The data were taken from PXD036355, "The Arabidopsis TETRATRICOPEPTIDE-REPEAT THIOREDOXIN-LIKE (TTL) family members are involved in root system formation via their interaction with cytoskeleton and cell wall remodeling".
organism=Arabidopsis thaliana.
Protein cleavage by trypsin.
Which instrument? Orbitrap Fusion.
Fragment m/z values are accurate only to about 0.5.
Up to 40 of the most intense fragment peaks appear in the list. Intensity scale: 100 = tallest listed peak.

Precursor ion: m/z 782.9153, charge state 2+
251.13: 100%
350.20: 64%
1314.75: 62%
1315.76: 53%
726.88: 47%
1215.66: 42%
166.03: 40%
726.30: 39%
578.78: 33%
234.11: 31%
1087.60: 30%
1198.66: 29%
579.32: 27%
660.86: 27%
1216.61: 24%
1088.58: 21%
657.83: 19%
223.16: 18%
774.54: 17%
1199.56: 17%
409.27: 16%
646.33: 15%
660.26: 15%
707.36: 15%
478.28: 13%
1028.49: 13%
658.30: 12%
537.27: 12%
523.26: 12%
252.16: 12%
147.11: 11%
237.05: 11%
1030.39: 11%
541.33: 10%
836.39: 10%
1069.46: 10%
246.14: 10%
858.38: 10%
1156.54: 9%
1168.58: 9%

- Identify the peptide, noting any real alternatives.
  IHVQGGHEGIQYVK - almost certain, 99%

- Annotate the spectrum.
  147.11 -> y1+, 223.16 -> a2+, 246.14 -> y2+, 251.13 -> b2+, 350.20 -> b3+, 409.27 -> y3+, 478.28 -> b4+, 537.27 -> y4+, 578.78 -> b11++, 657.83 -> y12++, 707.36 -> y6+, 726.30 -> y13++, 836.39 -> y7+, 858.38 -> b8+, 1028.49 -> b10+, 1069.46 -> y10-H2O+, 1087.60 -> y10+, 1088.58 -> y10+ iso1, 1156.54 -> b11+, 1198.66 -> y11-NH3+, 1199.56 -> y11-NH3+ iso1, 1215.66 -> y11+, 1216.61 -> y11+ iso1, 1314.75 -> y12+, 1315.76 -> y12+ iso1

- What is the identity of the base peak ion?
  mz=251.13; ion=b2+; description=the first 2 residues (IH), charge 1+

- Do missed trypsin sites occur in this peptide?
  None present.